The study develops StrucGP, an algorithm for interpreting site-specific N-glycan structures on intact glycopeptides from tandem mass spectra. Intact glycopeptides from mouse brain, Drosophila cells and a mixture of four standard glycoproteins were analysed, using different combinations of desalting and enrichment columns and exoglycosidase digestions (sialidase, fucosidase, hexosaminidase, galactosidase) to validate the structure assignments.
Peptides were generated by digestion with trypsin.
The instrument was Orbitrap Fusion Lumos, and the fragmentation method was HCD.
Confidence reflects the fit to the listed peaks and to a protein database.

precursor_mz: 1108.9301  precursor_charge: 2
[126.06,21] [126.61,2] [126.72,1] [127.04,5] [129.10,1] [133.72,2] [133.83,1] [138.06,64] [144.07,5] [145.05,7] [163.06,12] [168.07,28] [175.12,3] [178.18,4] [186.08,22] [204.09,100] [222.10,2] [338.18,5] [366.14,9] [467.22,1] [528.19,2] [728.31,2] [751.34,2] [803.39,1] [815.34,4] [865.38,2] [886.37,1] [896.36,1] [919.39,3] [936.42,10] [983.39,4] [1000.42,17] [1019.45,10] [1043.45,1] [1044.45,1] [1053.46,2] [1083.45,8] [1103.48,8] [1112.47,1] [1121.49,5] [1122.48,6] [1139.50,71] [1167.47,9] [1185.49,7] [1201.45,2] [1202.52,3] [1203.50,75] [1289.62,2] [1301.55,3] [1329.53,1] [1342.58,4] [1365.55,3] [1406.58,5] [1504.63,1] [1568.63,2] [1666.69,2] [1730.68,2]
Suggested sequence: N(HexNAc2Hex5)ASNM(ox)EYR (0.90)
Chemical formula: C85H137N15O51S
Precursor error: +6.7 ppm
Intensity explained: 60%
Cleavages seen: 6 of 7
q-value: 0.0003
Precursor neutral mass: 2215.846 Da
Residues the ladder does not order: N4-M5
Explained peaks: oxonium HexNAc at 204.09, Y1 at 1203.50, oxonium HexNAc fragment at 138.06, oxonium HexNAc-2H2O at 168.07, oxonium HexNAc-H2O at 186.08, Y0 at 1000.42, oxonium HexHexNAc at 366.14, y2 at 338.18, oxonium HexNAc fragment at 144.07, Y2 at 1406.58, y6 at 815.34, y1 at 175.12, oxonium Hex2HexNAc at 528.19, Y4 at 1730.68, y6-CH4SO at 751.34, Y3 at 1568.63, y5 at 728.31, y7 at 886.37, y3 at 467.22